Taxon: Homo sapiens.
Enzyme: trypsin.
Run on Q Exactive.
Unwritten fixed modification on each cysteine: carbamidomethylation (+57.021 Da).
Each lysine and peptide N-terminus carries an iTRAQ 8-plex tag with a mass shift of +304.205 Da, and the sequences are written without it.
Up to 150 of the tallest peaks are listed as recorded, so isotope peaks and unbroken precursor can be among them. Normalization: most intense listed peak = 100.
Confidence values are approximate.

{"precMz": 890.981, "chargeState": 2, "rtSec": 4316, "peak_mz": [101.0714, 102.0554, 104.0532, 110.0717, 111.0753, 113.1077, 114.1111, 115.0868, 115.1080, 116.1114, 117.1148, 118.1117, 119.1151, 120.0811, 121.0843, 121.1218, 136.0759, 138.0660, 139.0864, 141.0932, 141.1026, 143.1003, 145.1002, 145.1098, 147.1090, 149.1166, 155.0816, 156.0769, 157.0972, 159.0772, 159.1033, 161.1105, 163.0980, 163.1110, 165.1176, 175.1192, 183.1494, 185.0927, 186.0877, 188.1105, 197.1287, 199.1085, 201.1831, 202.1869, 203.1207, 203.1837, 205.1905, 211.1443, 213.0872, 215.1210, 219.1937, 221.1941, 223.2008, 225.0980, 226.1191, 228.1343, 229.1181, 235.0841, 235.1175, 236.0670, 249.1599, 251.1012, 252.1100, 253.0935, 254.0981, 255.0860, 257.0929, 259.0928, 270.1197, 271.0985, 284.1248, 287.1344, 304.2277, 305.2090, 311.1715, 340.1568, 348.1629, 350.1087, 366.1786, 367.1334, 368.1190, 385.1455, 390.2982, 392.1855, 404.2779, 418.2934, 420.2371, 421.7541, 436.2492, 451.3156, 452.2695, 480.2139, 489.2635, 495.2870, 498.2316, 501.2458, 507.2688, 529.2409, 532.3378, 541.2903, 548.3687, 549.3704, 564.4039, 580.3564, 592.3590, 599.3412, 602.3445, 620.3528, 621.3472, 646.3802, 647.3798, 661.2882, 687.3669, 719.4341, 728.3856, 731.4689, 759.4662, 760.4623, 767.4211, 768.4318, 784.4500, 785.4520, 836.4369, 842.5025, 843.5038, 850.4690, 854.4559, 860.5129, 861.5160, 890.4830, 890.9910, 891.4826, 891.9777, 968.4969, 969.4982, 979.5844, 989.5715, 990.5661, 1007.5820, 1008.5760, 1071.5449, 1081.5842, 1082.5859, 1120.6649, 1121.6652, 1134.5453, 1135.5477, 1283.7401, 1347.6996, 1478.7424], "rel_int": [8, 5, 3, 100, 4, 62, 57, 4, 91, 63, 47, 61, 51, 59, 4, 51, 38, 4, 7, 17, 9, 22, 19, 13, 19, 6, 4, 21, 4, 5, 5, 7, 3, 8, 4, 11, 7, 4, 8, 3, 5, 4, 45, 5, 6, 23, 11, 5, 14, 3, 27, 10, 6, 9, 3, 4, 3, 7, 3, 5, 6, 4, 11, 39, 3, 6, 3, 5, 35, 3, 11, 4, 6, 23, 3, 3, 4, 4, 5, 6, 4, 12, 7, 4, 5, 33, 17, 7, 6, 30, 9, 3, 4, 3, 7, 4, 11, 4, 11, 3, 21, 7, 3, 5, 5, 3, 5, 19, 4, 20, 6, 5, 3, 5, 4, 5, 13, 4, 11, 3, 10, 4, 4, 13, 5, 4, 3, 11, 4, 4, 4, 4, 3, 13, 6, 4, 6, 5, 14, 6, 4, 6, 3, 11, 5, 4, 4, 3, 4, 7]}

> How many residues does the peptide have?
12 residues.

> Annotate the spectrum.
110.0717 is imm(H), 111.0753 is imm(H) M+1, 113.1077 is reporter, 114.1111 is reporter, 115.1080 is reporter, 116.1114 is reporter, 117.1148 is reporter, 118.1117 is reporter, 119.1151 is reporter, 121.1218 is reporter, 136.0759 is imm(Y), 252.1100 is y_2-H2O+, 253.0935 is y_2-NH3+, 254.0981 is y_2-NH3+ M+1, 270.1197 is y_2+, 366.1786 is LDH internal, 367.1334 is y_3-H2O+, 368.1190 is y_3-NH3+, 385.1455 is y_3+, 390.2982 is a_1+, 418.2934 is b_1+, 480.2139 is y_4-H2O+, 498.2316 is y_4+, 529.2409 is YLDH internal, 532.3378 is b_2+, 646.3802 is b_3+, 647.3798 is b_3+ M+1, 661.2882 is y_5+, 731.4689 is a_4+, 759.4662 is b_4+, 842.5025 is b_5-H2O+, 843.5038 is b_5-H2O+ M+1, 860.5129 is b_5+, 861.5160 is b_5+ M+1, 979.5844 is a_6+, 989.5715 is b_6-H2O+, 990.5661 is b_6-H2O+ M+1, 1007.5820 is b_6+, 1120.6649 is b_7+, 1121.6652 is b_7+ M+1, 1283.7401 is b_8+

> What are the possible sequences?
* LNNLTFLYLDHN (99%)